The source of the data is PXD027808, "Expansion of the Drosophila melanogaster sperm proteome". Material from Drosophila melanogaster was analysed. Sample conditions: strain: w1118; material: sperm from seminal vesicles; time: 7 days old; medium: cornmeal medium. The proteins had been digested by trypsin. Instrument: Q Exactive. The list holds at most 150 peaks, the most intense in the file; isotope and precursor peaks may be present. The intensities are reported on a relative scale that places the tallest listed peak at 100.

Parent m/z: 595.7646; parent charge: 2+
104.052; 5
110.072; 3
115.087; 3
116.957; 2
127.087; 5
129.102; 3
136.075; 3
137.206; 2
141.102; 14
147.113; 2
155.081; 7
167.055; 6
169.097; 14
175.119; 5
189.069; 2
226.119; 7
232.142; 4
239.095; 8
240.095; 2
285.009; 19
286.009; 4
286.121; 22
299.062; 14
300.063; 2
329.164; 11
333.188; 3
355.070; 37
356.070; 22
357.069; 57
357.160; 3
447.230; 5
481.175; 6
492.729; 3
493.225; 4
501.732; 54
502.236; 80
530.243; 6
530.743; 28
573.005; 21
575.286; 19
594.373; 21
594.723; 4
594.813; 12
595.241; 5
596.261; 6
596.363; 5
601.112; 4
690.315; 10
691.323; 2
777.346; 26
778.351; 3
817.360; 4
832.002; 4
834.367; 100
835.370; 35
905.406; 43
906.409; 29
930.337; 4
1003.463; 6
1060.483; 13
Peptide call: MGPAGSDQNTGR
Posterior probability: 99%
Share of listed intensity explained: 51%
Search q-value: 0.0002
Precursor neutral mass: 1189.515 Da
Stretches of unproven order: none
Assignments:
834.367 → y8
501.732 → y10^2
905.406 → y9
835.370 → y8 iso1
906.409 → y9 iso1
777.346 → y7
286.121 → b3
575.286 → y5
141.102 → int(PA-CO)
169.097 → int(PA)
329.164 → a4
690.315 → y6
155.081 → int(GP)
226.119 → int(GPA)
530.243 → y11^2
127.087 → int(GP-CO)
447.230 → y4
104.052 → imm(M)
175.119 → y1
232.142 → y2
492.729 → y10-H2O^2
778.351 → y7 iso1
333.188 → y3
357.160 → b4
189.069 → b2
691.323 → y6 iso1